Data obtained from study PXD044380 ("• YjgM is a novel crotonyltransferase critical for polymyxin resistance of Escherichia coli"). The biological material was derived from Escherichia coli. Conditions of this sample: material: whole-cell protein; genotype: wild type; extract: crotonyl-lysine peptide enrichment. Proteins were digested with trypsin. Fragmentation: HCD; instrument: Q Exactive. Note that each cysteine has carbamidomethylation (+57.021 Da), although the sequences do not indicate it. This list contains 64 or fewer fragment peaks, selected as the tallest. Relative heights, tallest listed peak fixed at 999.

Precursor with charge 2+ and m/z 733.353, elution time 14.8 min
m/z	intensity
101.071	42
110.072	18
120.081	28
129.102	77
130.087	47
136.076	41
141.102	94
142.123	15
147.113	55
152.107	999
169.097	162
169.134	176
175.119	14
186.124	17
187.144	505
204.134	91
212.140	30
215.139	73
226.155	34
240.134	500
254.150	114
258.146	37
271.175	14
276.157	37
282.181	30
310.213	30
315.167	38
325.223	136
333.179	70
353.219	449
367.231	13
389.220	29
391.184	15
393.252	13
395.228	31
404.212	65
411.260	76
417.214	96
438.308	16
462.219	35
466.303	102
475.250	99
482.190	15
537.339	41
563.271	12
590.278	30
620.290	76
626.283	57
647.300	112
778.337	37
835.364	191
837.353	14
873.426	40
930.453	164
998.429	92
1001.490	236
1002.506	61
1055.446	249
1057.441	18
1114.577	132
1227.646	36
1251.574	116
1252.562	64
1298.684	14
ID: TIK(cr)GYGMGDAAEGK [probable]
Modified residues: crotonylation on K3; Monoisotopic mass: 1464.6919 Da; Backbone bonds with an ion: 12 of 13
Ion assignments:
| m/z | ion |
|---|---|
| 129.102 | y1-H2O |
| 130.087 | y1-NH3 |
| 136.076 | Y immonium |
| 147.113 | y1 |
| 186.124 | y2-H2O |
| 187.144 | a2 |
| 204.134 | y2 |
| 215.139 | b2 |
| 315.167 | y3-H2O |
| 333.179 | y3 |
| 367.231 | internal IK(cr)G |
| 393.252 | b3-H2O |
| 404.212 | y4 |
| 411.260 | b3 |
| 417.214 | internal K(cr)GY |
| 475.250 | y5 |
| 590.278 | y6 |
| 626.283 | y12(2+) |
| 647.300 | y7 |
| 778.337 | y8 |
| 835.364 | y9 |
| 998.429 | y10 |
| 1055.446 | y11 |
| 1251.574 | y12 |